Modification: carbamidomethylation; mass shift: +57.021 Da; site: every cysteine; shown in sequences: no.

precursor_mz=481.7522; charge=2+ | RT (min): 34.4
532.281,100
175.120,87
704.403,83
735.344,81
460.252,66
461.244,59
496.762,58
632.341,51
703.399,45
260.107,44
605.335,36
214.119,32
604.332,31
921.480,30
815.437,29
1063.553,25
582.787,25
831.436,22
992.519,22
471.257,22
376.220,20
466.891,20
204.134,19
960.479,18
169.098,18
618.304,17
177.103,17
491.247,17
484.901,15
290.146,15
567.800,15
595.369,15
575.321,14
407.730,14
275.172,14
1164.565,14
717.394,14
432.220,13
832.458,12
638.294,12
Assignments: y2 +GK at 204.134 | y3 +A at 275.172 | y4 +T at 376.220 | y5 +D at 491.247 | y6 +L at 604.332 | y7 +V at 703.399 | b2 +MQ at 260.107
Putative peptide: MQVLDTAGK
Certainty: near certain, 99%
Alternatives: n/a
PTMs: none
Chemical formula: C40H71N11O14S
Mass error: -0.4 ppm
Bonds covered: 6 of 8
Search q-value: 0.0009
Protein: Dihydrolipoyl dehydrogenase (CHLRE_01g016514v5, A0A2K3E5S1)
Residues: 391-399
Precursor neutral mass: 961.490 Da
Order not fixed by the main ion series: M1-Q2, G8-K9

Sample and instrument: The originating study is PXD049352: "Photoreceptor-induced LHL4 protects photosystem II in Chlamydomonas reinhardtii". Sample: Chlamydomonas reinhardtii. Proteolysis: trypsin. What were the spectra measured on? Orbitrap Exploris 480.